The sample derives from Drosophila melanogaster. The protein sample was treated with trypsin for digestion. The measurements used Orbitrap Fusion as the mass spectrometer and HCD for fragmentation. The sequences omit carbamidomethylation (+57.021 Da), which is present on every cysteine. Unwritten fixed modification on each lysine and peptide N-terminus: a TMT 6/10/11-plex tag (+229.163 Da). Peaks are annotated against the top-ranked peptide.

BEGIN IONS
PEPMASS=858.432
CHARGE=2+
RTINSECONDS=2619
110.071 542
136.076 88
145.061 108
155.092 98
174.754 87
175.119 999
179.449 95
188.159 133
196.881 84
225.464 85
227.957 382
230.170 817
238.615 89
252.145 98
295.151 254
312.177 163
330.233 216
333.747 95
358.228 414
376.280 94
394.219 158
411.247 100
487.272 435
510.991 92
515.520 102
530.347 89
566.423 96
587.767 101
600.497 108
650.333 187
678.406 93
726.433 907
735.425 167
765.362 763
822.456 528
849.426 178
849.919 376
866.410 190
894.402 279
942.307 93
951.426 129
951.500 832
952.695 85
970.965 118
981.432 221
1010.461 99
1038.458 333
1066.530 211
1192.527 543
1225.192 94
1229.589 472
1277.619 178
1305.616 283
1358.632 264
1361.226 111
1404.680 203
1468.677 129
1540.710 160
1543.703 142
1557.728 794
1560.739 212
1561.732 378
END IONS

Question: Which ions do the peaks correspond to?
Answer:
m/z 110.071: H immonium
m/z 136.076: Y immonium
m/z 145.061: internal SG
m/z 175.119: y1
m/z 230.170: cleaved tag
m/z 295.151: y2-NH3
m/z 312.177: y2
m/z 330.233: a1
m/z 358.228: b1
m/z 394.219: y3-NH3
m/z 411.247: y3
m/z 487.272: b2
m/z 650.333: b3
m/z 678.406: y6
m/z 735.425: y7
m/z 765.362: b4
m/z 822.456: y8
m/z 849.426: precursor-H2O++
m/z 849.919: precursor-NH3++
m/z 866.410: a5
m/z 894.402: b5
m/z 951.500: y9
m/z 981.432: b6
m/z 1010.461: a7
m/z 1038.458: b7
m/z 1066.530: y10
m/z 1192.527: b9
m/z 1229.589: y11
m/z 1277.619: a10
m/z 1305.616: b10
m/z 1358.632: y12
m/z 1404.680: b11

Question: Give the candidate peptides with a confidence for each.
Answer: QEYDESGPGIVHR, 0.99

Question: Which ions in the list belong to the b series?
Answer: b1, b2, b3, b4, b5, b6, b7, b9, b10 and b11.

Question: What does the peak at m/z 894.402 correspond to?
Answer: The ion b5 gives the peak at m/z 894.402; it corresponds to the first 5 residues (QEYDE), charge 1+.